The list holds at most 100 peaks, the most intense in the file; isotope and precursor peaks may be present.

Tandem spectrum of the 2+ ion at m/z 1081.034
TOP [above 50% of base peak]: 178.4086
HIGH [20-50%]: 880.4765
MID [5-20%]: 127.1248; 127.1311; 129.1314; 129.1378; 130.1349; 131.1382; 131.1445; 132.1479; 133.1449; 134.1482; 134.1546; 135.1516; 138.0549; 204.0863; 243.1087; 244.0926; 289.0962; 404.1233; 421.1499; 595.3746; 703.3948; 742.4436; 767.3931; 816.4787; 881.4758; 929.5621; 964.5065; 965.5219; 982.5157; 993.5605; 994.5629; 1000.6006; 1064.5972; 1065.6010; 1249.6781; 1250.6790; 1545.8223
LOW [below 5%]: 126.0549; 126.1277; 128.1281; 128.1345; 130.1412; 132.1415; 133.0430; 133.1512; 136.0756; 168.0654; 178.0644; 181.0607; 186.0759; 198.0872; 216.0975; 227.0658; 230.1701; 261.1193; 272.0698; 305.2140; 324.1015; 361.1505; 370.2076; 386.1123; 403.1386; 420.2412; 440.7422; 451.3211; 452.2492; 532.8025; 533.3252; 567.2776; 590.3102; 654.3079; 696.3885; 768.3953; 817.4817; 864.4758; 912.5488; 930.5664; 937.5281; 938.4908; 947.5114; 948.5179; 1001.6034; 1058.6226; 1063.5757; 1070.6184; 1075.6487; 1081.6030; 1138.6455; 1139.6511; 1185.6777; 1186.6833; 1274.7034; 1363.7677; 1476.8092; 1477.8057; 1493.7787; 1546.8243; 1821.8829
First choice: (tmtpro)-M(ox)DSLLIAGQINTYC(cam)QN (99%)
Modifications: a TMTpro tag on the N-terminus, oxidation on M1 and carbamidomethylation on C14
Molecular formula: C85[13C]7H150N22[15N]2O31S2
Calculated monoisotopic mass: 2160.0516 Da
Intensity explained: 54%
Source protein: Eukaryotic translation initiation factor 3 subunit H (EIF3H, O15372)
Location: 314-329
Species: Homo sapiens
Neutral mass: 2160.053 Da
Cleavage: one end was not made by the enzyme
Assigned peaks: reporter at 126.1277, reporter at 127.1248, reporter at 127.1311, reporter at 128.1281, reporter at 128.1345, reporter at 129.1314, reporter at 129.1378, reporter at 130.1349, reporter at 130.1412, reporter at 131.1382, reporter at 131.1445, reporter at 132.1415, reporter at 132.1479, Imm-C(cam) at 133.0430, reporter at 133.1449, reporter at 133.1512, reporter at 134.1482, reporter at 134.1546, reporter at 135.1516, Imm-Y at 136.0756, y2-18 at 243.1087, y2-17 at 244.0926, y2 at 261.1193, intact tag at 305.2140, internal-IAGQ at 370.2076, y3-18 at 403.1386, y3-17 at 404.1233, y3 at 421.1499, b1 at 452.2492, b2 at 567.2776, b3-64 at 590.3102, b3 at 654.3079, b4-64 at 703.3948, b4 at 767.3931, b4 13C at 768.3953, b5-64 at 816.4787, b5-64 13C at 817.4817, b5 at 880.4765, b5 13C at 881.4758, b6-64 at 929.5621, b6-64 13C at 930.5664, b6 at 993.5605, b6 13C at 994.5629, b7-64 at 1000.6006, b7-64 13C at 1001.6034, b7 at 1064.5972, b7 13C at 1065.6010, b9-64 at 1185.6777, b9-64 13C at 1186.6833, b9 at 1249.6781, b9 13C at 1250.6790, b11 at 1476.8092, b11 13C at 1477.8057

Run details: Taxon: Homo sapiens. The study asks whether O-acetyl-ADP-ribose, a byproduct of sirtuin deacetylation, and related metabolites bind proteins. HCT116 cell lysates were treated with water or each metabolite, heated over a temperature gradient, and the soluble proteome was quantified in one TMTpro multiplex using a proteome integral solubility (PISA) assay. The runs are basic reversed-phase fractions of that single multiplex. Experimental condition: strain: HCT116; material: cell lysate; extract: soluble fraction after 48-58 °C heat gradient; multiplexed treatments: water control, O-acetyl-ADP-ribose, ADP-ribose, nicotinamide, NAD, AMP (1 mM each). The peptides result from digestion with trypsin. MS2 spectra: HCD, acquired on Orbitrap Fusion Lumos.